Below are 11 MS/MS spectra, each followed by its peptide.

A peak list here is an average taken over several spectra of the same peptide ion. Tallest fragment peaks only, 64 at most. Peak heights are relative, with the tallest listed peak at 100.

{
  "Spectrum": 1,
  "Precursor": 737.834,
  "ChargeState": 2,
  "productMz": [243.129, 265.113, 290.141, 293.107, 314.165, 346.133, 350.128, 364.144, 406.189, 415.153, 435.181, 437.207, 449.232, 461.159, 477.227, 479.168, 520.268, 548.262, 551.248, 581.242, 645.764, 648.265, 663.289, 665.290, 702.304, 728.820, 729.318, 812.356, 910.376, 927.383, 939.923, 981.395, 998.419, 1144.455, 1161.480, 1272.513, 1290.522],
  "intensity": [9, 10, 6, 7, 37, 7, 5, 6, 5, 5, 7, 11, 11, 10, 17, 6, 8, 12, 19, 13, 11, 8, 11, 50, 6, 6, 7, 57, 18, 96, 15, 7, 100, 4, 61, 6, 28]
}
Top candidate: ALEYADFNNFDR
Confidence in the match: 99%
Ion assignments:
290.14 y2
437.21 y3
551.25 y4
665.29 y5
812.36 y6
927.38 y7
998.42 y8
1161.48 y9
581.24 y9^2
1290.52 y10
645.76 y10^2
702.30 y11^2
314.17 b3
477.23 b4
548.26 b5
663.29 b6
648.27 y5-NH3
981.40 y8-NH3
1144.46 y9-NH3
1272.51 y10-H2O
449.23 a4
520.27 a5
728.82 p-H2O^2
243.13 internal-LE
265.11 internal-EY-CO
293.11 internal-EY
346.13 internal-EYA-H2O
350.13 internal-YAD
364.14 internal-EYA
406.19 internal-LEY
479.17 internal-EYAD
729.32 p-H2O^2+i

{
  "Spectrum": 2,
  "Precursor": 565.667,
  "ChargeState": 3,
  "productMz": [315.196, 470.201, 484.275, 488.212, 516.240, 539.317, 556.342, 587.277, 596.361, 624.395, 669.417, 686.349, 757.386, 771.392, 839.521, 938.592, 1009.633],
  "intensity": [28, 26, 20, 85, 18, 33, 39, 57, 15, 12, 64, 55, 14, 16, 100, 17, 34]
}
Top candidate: AAMDVVVAVGLLQLAPK
Confidence in the match: 99%
Ion assignments:
315.20 y3
556.34 y5
669.42 y6
839.52 y8
938.59 y9
1009.63 y10
488.21 b5
587.28 b6
686.35 b7
757.39 b8
539.32 y5-NH3
470.20 b5-H2O

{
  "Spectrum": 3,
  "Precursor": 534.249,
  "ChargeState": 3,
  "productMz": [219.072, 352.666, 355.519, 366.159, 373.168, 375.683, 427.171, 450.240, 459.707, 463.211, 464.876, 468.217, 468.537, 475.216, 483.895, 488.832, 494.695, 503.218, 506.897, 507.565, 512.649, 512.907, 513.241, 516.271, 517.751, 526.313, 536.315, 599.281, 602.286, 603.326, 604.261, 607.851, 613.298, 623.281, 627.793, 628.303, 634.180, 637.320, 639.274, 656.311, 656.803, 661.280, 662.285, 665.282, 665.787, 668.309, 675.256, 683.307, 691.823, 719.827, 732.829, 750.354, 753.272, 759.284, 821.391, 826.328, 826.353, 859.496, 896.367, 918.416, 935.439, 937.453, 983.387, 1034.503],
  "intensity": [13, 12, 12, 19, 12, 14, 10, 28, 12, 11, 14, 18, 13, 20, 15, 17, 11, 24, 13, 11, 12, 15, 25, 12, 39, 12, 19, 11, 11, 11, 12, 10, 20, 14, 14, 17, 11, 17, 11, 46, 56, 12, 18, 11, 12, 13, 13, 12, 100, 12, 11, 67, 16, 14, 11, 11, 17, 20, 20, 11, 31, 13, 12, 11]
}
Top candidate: AM[Oxidation]AGGYVGQHYFQR
Confidence in the match: 99%
Ion assignments:
450.24 y3
613.30 y4
750.35 y5
375.68 y5^2
935.44 y7
468.22 y7^2
1034.50 y8
517.75 y8^2
599.28 y9^2
627.79 y10^2
656.31 y11^2
691.82 y12^2
219.07 b2
918.42 y7-NH3
459.71 y7-NH3^2
683.31 y12-NH3^2
503.22 b6-CH4SO
602.29 b7-CH4SO
512.91 p-CH4SO^3
513.24 p-CH4SO^3+i
628.30 y10^2+i
656.80 y11^2+i

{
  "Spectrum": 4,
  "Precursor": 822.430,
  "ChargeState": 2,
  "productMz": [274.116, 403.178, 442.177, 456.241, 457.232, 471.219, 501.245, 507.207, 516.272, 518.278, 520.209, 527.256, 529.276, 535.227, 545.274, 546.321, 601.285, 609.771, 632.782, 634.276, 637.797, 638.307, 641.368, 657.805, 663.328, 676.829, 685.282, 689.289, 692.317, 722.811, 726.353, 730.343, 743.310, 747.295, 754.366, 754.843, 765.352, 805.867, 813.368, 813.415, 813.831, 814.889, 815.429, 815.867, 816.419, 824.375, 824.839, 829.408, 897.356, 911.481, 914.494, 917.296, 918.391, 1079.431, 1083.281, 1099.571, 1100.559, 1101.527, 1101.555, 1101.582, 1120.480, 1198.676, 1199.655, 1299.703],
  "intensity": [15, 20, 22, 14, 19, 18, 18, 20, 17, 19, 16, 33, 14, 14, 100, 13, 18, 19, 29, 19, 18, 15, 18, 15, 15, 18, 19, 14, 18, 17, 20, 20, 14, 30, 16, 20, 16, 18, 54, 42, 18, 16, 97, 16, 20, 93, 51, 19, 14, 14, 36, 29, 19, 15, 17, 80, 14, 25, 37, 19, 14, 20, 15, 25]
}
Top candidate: C[Carbamidomethyl]LATVGQVGNVGVNQK
Confidence in the match: 90%
Ion assignments:
815.43 y8
914.49 y9
1198.68 y12
1299.70 y13
274.12 b2
545.27 b5
730.34 b7
829.41 b8
1099.57 b11
641.37 y13-H2O^2
527.26 b5-H2O
813.42 p-H2O^2
816.42 y8+i
1100.56 b11+i

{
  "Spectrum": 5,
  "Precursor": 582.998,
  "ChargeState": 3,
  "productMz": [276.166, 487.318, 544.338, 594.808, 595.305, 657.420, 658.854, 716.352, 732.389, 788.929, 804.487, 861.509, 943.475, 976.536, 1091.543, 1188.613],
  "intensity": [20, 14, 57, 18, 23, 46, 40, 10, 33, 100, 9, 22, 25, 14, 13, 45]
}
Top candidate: AVLFKPDN[Deamidated]GFLGLNLK
Confidence in the match: 99%
Ion assignments:
487.32 y4
544.34 y5
657.42 y6
804.49 y7
861.51 y8
976.54 y9
1188.61 y11
594.81 y11^2
658.85 y12^2
732.39 y13^2
788.93 y14^2
943.48 b9
276.17 internal-FK
595.31 y11^2+i

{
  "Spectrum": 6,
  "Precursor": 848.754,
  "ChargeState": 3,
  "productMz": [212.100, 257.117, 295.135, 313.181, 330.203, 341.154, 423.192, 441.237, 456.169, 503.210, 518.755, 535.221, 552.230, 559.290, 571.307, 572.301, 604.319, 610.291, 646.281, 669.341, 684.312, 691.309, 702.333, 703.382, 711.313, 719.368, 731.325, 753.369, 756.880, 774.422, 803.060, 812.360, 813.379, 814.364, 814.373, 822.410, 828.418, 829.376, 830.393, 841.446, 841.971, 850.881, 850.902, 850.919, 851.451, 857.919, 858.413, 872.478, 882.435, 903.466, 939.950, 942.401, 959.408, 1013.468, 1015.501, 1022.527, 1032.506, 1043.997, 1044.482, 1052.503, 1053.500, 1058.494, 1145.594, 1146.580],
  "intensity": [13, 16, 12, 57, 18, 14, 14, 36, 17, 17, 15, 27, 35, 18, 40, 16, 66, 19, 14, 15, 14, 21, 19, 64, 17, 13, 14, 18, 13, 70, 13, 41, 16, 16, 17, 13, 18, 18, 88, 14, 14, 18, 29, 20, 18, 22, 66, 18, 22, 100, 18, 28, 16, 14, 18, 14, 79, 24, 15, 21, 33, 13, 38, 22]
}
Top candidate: ALQQPEYPNQTELEEAVNTIEK
Confidence in the match: 90%
Ion assignments:
604.32 y5
703.38 y6
774.42 y7
903.47 y8
1032.51 y9
1145.59 y10
857.92 y15^2
1052.50 y18^2
313.18 b3
441.24 b4
830.39 b7
1015.50 y9-NH3
1044.00 y18-NH3^2
813.38 b7-NH3
212.10 internal-PN
257.12 internal-QQ
503.21 internal-YPNQ
814.37 b7-NH3+i
1044.48 y18-NH3^2+i
1146.58 y10+i

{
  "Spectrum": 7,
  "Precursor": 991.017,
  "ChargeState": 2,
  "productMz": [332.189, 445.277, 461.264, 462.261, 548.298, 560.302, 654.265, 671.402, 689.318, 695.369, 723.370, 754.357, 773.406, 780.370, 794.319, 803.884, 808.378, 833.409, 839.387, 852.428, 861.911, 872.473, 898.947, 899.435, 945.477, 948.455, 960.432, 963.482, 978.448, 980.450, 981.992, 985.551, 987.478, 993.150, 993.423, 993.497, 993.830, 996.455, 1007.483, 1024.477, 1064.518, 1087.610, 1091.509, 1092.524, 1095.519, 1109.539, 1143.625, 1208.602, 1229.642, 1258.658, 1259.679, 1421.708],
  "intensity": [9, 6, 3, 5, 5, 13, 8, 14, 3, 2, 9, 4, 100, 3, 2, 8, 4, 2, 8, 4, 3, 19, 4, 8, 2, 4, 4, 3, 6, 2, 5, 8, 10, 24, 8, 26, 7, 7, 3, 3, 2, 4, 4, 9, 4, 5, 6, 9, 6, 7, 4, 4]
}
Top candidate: AIFLDYDGTLVPQSSINK
Confidence in the match: 99%
Ion assignments:
461.26 y4
548.30 y5
773.41 y7
872.47 y8
985.55 y9
1143.63 y11
1258.66 y12
1421.71 y13
898.95 y16^2
332.19 b3
445.28 b4
560.30 b5
723.37 b6
996.46 b9
1109.54 b10
1208.60 b11
978.45 b9-H2O
695.37 a6
981.99 p-H2O^2
899.44 y16^2+i
1259.68 y12+i

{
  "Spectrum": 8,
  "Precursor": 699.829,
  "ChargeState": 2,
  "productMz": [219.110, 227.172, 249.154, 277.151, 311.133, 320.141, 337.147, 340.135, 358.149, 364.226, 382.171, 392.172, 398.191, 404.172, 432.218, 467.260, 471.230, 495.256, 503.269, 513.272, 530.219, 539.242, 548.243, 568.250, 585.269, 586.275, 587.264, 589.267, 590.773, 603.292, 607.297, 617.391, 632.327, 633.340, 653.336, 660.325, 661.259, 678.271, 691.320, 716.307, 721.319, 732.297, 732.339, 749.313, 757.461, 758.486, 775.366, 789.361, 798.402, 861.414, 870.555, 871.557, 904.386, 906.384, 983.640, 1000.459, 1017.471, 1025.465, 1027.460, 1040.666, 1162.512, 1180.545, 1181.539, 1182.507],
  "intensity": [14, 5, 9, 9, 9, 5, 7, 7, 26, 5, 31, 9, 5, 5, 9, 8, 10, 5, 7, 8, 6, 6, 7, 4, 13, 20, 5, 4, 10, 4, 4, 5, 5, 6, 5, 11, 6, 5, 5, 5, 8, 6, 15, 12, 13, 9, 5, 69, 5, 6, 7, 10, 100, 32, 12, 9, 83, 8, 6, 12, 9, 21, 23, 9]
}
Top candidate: AFYLDGFNLMAH
Confidence in the match: 99%
Ion assignments:
358.15 y3
471.23 y4
585.27 y5
732.34 y6
789.36 y7
904.39 y8
1017.47 y9
1180.55 y10
590.77 y10^2
219.11 b2
382.17 b3
495.26 b4
340.14 y3-H2O
568.25 y5-NH3
1162.51 y10-H2O
467.26 a4
249.15 internal-YL-CO
277.15 internal-YL
311.13 internal-FY
392.17 internal-YLD
432.22 internal-GFNL
539.24 internal-FYLD
1181.54 y10+i

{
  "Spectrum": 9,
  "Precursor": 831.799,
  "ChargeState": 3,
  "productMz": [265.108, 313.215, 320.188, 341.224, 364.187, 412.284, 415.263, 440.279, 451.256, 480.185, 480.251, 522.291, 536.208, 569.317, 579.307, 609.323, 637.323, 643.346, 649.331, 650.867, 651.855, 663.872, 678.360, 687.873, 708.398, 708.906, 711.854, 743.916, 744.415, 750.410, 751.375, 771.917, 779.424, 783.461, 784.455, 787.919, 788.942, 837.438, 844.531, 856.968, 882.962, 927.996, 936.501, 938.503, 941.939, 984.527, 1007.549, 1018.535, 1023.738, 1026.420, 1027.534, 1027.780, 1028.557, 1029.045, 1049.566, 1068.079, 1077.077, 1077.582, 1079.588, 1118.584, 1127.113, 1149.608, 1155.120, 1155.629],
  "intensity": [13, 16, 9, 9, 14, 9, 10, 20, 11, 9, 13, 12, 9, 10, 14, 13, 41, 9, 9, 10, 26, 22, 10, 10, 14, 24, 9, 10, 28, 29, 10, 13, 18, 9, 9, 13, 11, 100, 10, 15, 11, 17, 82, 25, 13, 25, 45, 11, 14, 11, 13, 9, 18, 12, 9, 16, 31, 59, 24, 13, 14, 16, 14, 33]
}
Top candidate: ALGVVSLAAHPAGSLAAAVSLDSFIR
Confidence in the match: 90%
Ion assignments:
522.29 y4
637.32 y5
750.41 y6
837.44 y7
936.50 y8
1007.55 y9
1149.61 y11
787.92 y16^2
1027.53 y21^2
1077.08 y22^2
1155.12 y24^2
341.22 b4
440.28 b5
708.40 b16^2
743.92 b17^2
779.42 b18^2
882.96 y18-H2O^2
1018.54 y21-H2O^2
1068.08 y22-H2O^2
451.26 b10-H2O^2
663.87 b15-H2O^2
313.22 a4
412.28 a5
1077.58 y22^2+i
1155.63 y24^2+i

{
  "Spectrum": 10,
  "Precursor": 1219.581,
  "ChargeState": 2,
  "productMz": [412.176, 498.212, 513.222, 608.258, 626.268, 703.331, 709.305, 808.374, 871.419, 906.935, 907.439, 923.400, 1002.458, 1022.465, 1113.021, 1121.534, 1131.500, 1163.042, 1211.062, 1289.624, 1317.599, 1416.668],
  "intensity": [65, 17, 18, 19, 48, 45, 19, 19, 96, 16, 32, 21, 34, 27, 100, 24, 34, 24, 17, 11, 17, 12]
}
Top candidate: [Acetyl]-ATPGEQPAEVVSVEMPAPDGWTK
Confidence in the match: 90%
Ion assignments:
703.33 y6
871.42 y8
1002.46 y9
1131.50 y10
1317.60 y12
1416.67 y13
906.94 y17^2
1163.04 y22^2
498.21 b5
626.27 b6
923.40 b9
1022.47 b10
1121.53 b11
608.26 b6-H2O
1289.62 b13-H2O
1211.06 p-NH3^2
412.18 internal-PGEQ
907.44 y17^2+i

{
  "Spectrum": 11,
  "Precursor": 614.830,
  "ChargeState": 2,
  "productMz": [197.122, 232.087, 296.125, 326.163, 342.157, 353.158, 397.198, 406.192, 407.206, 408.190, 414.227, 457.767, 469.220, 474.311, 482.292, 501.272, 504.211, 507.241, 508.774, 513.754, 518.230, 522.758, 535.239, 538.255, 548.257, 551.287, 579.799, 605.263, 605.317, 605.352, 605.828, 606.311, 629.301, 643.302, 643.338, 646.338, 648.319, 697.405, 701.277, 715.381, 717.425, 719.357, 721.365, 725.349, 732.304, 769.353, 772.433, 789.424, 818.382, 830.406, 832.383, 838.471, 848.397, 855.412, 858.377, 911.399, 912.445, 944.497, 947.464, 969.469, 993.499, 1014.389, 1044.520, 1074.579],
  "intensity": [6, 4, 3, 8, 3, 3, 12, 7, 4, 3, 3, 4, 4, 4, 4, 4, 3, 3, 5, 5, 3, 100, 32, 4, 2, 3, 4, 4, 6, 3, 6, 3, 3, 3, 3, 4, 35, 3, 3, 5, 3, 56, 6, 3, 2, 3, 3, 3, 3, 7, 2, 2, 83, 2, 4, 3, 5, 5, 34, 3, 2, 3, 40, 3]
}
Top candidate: AIPVEAIESSGR
Confidence in the match: 99%
Ion assignments:
535.24 y5
648.32 y6
719.36 y7
848.40 y8
947.46 y9
1044.52 y10
522.76 y10^2
513.75 y10-H2O^2
606.31 p-NH3^2
197.12 internal-PV
232.09 internal-SSG
326.16 internal-PVE
397.20 internal-PVEA

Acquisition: The sample material stems from Zea mays. The fragments were produced by CID.